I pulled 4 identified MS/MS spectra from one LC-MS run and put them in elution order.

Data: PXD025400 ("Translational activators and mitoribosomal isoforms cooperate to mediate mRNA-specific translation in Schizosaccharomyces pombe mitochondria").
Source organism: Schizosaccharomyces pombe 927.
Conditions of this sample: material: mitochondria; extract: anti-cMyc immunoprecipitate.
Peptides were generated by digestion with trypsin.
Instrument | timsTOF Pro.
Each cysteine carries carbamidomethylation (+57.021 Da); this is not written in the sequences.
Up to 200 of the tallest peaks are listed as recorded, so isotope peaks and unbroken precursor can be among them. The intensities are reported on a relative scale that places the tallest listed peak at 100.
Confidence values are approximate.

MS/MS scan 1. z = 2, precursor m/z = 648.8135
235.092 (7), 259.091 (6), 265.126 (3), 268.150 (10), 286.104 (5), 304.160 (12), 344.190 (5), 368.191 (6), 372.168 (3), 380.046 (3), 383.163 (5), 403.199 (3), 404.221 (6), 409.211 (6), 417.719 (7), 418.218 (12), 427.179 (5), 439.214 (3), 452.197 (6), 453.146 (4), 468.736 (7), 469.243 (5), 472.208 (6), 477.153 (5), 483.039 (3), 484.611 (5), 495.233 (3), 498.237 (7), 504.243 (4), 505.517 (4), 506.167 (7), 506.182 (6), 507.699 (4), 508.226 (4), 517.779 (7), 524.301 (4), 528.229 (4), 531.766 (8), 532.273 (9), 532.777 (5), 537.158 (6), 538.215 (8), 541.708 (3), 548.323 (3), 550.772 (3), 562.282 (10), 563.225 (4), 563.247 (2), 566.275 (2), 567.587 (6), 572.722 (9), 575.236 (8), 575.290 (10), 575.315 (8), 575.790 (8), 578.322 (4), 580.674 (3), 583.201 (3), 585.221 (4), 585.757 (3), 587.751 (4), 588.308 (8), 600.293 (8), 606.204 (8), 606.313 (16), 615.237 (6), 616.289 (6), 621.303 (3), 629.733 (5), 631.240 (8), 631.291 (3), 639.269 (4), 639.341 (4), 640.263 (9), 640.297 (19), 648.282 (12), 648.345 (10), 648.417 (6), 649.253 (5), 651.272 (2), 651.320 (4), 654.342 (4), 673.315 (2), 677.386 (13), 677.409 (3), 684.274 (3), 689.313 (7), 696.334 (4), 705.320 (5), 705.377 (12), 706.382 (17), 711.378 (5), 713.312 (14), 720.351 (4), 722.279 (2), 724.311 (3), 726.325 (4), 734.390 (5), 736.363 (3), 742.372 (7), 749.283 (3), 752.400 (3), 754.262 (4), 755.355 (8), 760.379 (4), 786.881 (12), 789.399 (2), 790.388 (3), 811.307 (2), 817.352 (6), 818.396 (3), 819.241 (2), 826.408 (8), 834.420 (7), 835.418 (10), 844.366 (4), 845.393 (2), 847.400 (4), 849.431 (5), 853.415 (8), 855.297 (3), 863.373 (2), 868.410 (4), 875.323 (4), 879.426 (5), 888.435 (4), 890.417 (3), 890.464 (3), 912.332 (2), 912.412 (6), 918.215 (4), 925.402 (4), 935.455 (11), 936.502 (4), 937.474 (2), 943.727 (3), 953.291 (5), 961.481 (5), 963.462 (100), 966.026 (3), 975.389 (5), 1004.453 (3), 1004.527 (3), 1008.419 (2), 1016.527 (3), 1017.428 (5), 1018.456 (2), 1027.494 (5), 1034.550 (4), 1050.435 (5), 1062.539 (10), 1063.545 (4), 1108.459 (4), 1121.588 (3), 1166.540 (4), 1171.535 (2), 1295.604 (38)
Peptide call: HRNPTVEEVSE
Probability: 99%
Other candidates: none found
Stretches of unproven order: H1-T5
Assigned peaks:
  235.092 y2
  344.190 b6-H2O^2
  417.719 b7^2
  531.766 b9^2
  566.275 b10-H2O^2
  575.290 b10^2
  575.790 b10^2 isotope
  588.308 b5-H2O
  606.313 b5
  640.297 precursor-NH3^2
  673.315 y6-H2O
  677.386 a6
  705.377 b6
  834.420 b7
  963.462 b8
  1062.539 b9
  1063.545 b9 isotope

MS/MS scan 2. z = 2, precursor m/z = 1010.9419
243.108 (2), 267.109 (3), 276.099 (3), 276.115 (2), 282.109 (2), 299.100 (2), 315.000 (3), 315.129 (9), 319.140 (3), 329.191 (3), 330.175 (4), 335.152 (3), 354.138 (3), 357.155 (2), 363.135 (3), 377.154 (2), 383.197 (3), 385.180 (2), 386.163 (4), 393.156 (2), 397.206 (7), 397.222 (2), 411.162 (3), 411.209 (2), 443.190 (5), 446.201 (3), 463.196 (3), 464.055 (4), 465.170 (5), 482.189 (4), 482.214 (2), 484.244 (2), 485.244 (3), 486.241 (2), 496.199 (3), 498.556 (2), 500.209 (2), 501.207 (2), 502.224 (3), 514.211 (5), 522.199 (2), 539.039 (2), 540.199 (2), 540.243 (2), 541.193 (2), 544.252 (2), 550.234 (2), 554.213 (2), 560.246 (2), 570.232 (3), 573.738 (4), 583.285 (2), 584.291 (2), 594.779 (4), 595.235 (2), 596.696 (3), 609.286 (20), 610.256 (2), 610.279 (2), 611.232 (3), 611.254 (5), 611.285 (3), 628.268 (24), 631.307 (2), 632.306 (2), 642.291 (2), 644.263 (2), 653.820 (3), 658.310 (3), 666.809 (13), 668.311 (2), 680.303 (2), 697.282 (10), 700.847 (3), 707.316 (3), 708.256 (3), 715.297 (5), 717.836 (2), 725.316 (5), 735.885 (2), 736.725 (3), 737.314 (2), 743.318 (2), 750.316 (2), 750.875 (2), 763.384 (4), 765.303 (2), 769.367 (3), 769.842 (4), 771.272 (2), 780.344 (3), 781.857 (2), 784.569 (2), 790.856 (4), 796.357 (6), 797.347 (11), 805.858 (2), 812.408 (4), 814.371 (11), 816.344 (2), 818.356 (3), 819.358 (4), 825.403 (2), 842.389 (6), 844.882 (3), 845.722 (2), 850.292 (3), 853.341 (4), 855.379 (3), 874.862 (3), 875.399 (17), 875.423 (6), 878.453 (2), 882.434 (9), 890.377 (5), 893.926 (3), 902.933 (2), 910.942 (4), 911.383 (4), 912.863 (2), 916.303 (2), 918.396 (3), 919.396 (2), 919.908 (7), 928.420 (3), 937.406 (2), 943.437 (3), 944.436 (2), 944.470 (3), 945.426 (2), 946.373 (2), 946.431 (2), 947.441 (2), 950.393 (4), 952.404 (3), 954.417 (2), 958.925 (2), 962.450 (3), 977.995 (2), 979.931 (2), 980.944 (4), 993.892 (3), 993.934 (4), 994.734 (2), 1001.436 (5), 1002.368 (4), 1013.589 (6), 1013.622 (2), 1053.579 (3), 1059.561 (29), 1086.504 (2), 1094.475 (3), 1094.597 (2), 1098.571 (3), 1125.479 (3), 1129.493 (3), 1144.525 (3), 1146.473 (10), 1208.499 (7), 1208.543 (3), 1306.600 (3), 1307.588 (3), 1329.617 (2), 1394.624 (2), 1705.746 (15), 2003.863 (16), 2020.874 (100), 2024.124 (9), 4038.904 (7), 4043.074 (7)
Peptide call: NAEAGGGASVGGM(+15.99)APM(+15.99)FSYSK
Probability: 99%
Other candidates: none found
Stretches of unproven order: N1-A2, G7-A8, M13-A14, P15-M16, Y19-K21
Assigned peaks:
  243.108 internal-AGGG
  276.099 internal-GM(+15.99)A
  315.129 b3
  386.163 b4
  397.206 y3
  443.190 b5
  482.189 b6-H2O
  484.244 y4
  500.209 b6
  540.199 b7-NH3
  610.256 b8-H2O
  611.232 b8-NH3
  628.268 b8
  631.307 y5
  697.282 b9-H2O
  715.297 b9
  796.357 b10-H2O
  797.347 b10-NH3
  814.371 b10
  818.356 y17^2
  844.882 y18-H2O^2
  875.399 y7
  882.434 y8-CH4SO
  911.383 b12-NH3
  918.396 y19^2
  928.420 b12
  1146.473 b14
  1306.600 y12
  1329.617 y13-CH4SO
  2020.874 precursor

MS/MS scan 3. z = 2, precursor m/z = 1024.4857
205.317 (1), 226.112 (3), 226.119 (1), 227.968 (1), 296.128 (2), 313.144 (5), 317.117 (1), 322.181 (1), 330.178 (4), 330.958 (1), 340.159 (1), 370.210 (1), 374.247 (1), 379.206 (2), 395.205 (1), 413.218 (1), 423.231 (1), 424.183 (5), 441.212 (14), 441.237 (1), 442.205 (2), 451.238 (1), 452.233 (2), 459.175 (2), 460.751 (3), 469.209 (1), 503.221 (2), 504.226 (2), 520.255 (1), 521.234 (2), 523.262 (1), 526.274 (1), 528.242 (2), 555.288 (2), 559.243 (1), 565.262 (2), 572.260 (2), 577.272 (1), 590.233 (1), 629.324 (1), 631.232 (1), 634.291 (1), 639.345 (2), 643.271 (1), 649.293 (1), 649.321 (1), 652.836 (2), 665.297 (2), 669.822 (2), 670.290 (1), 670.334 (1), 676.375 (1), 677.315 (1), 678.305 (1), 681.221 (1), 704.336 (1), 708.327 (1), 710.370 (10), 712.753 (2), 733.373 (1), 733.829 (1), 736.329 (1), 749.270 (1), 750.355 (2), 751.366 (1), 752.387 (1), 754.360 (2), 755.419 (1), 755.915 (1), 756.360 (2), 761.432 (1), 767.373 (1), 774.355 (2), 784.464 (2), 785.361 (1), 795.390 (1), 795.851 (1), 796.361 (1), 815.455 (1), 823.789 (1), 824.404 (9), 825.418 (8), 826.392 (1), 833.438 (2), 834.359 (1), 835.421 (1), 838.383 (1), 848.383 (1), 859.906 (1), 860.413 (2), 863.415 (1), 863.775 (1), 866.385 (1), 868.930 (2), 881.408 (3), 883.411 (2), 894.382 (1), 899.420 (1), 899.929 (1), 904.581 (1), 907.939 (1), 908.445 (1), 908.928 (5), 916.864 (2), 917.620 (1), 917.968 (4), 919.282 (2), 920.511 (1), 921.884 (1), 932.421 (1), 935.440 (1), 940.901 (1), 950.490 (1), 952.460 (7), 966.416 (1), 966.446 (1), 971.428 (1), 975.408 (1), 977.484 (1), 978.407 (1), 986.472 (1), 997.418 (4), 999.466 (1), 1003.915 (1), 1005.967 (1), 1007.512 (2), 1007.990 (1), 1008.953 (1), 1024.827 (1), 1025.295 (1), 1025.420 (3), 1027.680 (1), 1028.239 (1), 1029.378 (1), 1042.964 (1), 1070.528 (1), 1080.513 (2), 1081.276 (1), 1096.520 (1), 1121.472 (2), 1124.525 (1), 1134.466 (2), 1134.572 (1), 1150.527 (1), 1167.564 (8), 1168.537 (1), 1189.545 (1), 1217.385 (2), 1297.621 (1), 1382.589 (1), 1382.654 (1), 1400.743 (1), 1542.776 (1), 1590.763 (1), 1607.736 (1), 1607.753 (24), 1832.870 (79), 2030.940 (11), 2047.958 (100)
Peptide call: TNPQPQSQSQQGGPSFGFR
Probability: 99%
Other candidates: none found
Stretches of unproven order: T1-N2, P5-Q6, S7-Q8, P14-S15, F18-R19
Assigned peaks:
  226.119 internal-PQ
  296.128 b3-NH3
  313.144 b3
  322.181 y2
  340.159 internal-NPQ
  379.206 y3
  424.183 b4-NH3
  441.212 b4
  520.255 b5-H2O
  521.234 b5-NH3
  526.274 y4
  528.242 internal-PQSQS
  649.293 b6-NH3
  710.370 y6
  736.329 b7-NH3
  750.355 y7-NH3
  767.373 y7
  795.390 y15-H2O^2
  824.404 y8
  859.906 y16-NH3^2
  860.413 y16-NH3^2 isotope
  863.415 b8-H2O
  881.408 b8
  907.939 y17-H2O^2
  908.445 y17-H2O^2 isotope
  935.440 y9-NH3
  952.460 y9
  1080.513 y10
  1096.520 b10
  1150.527 y11-NH3
  1167.564 y11
  1382.654 y13
  1607.753 y15
  1832.870 y17
  2047.958 precursor

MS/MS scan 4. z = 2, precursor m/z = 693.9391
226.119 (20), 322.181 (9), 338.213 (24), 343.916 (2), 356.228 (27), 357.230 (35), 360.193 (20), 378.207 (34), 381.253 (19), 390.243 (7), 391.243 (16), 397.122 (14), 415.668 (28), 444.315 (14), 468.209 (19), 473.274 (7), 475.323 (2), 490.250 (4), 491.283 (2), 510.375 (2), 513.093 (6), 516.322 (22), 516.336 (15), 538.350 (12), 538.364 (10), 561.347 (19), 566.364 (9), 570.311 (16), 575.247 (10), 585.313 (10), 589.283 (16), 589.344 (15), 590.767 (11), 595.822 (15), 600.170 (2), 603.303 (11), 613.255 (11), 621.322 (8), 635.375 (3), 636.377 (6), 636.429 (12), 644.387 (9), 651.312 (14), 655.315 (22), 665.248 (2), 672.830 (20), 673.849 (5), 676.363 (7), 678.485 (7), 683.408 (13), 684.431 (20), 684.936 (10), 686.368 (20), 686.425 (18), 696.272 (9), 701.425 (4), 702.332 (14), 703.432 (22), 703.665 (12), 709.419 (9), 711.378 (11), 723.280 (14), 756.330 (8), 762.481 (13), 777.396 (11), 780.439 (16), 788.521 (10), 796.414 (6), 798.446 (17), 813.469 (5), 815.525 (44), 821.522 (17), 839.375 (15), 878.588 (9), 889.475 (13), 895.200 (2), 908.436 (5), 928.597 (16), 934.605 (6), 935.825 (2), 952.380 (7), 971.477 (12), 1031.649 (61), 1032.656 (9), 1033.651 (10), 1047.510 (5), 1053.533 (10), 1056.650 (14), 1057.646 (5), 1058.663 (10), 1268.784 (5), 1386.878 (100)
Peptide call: KNLPIITYLIAK
Probability: 90%
Other candidates: none found
Stretches of unproven order: K1-L3, I6-Y8, I10-K12
Assigned peaks:
  226.119 b2-NH3
  338.213 b3-H2O
  356.228 b3
  444.315 y4
  516.322 y9^2
  566.364 b5
  762.481 b7-H2O
  821.522 y7
  934.605 y8
  1031.649 y9
  1032.656 y9 isotope
  1033.651 y9 2nd isotope
  1056.650 b9
  1057.646 b9 isotope
  1386.878 precursor